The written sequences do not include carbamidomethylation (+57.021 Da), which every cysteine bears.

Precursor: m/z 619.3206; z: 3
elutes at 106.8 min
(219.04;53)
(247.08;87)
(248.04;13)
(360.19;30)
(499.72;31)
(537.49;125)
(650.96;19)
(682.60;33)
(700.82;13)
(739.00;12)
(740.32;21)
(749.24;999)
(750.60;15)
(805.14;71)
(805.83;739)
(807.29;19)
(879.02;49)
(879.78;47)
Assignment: VFLPVDFVTADKFDKD
P(correct): 0.90
Chemical formula: C88H130N18O26
Monoisotopic mass: 1854.9404 Da
Matched intensity: 88%
Bonds covered: 3 of 15
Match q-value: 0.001
Organism: Schizosaccharomyces pombe
Precursor neutral mass: 1854.940 Da
Fragment annotation: 219.04 is a2+, 247.08 is b2+, 499.72 is y13+++, 537.49 is y14+++, 749.24 is y13++, 805.83 is y14++, 879.02 is y15++

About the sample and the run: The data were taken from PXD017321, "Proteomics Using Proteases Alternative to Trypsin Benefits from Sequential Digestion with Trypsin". Origin (species): Schizosaccharomyces pombe OY26. Recorded for this sample: strain: oy26; material: whole cell lysate; extract: in-gel digest with GluC. Protease for the digest: Glu-C. Run on LTQ Orbitrap Elite, fragmented with CID. Fragment m/z values are accurate only to about 0.5.